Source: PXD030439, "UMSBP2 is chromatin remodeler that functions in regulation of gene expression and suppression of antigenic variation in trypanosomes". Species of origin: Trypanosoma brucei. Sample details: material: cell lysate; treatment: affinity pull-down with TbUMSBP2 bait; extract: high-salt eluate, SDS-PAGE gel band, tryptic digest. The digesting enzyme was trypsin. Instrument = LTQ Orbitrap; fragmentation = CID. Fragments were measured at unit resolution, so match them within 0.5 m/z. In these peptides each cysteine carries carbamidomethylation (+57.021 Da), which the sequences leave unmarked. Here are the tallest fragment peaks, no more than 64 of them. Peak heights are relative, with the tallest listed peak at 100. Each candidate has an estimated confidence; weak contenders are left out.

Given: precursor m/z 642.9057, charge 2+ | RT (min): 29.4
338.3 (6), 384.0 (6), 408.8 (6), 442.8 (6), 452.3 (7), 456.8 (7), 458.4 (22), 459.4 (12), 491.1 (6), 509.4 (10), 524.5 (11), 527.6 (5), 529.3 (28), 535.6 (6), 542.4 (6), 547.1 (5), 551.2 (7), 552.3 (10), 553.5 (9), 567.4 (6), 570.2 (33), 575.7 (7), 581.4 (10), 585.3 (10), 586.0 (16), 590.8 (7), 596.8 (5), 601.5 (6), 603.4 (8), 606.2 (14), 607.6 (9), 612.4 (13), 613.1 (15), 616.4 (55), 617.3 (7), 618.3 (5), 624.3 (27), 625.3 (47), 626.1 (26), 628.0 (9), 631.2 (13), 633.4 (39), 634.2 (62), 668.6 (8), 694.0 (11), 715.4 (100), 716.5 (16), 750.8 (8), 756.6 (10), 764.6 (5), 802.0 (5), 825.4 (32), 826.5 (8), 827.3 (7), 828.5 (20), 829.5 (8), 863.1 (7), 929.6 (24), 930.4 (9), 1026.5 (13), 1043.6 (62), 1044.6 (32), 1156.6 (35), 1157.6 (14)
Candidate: KINTLVSAGIIR
Match confidence: 99%
PTMs: none | Elemental formula: C57H105N17O16 | Calculated monoisotopic mass: 1283.7925 Da | Explained intensity: 51% | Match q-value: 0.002 | Protein match: Stress-induced protein sti1, putative (Tb05.26K5.210, Q57ZX0) | Position in protein: 536-547 | Protein's organism: Trypanosoma brucei | Neutral mass: 1283.797 Da
Assignments:
  458.4 y4
  529.3 y5
  616.4 y6
  715.4 y7
  828.5 y8
  929.6 y9
  1043.6 y10
  1156.6 y11
  756.6 b7
  1026.5 y10-17
  338.3 b3-18
  552.3 b5-18
  542.4 a5
  634.2 precursor-18(2+)
  617.3 y6 M+1
  716.5 y7 M+1
  829.5 y8 M+1
  930.4 y9 M+1
  1044.6 y10 M+1
  1157.6 y11 M+1